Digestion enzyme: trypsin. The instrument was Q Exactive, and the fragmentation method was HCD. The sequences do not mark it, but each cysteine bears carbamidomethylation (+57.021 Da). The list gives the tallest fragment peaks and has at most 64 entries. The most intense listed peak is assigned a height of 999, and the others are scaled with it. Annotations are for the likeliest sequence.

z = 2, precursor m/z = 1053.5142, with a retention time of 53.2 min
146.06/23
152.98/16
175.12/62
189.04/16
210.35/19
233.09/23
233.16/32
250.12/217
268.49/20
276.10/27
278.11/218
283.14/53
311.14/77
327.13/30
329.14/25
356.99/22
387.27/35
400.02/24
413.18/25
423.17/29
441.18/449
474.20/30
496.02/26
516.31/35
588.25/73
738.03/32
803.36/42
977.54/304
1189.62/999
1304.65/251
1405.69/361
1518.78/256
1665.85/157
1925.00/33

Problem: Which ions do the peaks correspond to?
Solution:
- 1189.62: y10
- 441.18: b3
- 1405.69: y12
- 977.54: y8
- 1518.78: y13
- 1304.65: y11
- 278.11: b2
- 250.12: a2
- 1665.85: y14
- 311.14: int(YF)
- 588.25: b4
- 175.12: y1
- 283.14: int(YF-CO)
- 516.31: y4
- 387.27: y3
- 327.13: int(YY)
- 474.20: int(YYF)
- 423.17: b3-H2O
- 413.18: a3

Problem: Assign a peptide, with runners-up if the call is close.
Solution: NYYFLTDPDGYQIEVIR
Chance of being right: 99%
Alternatives: none close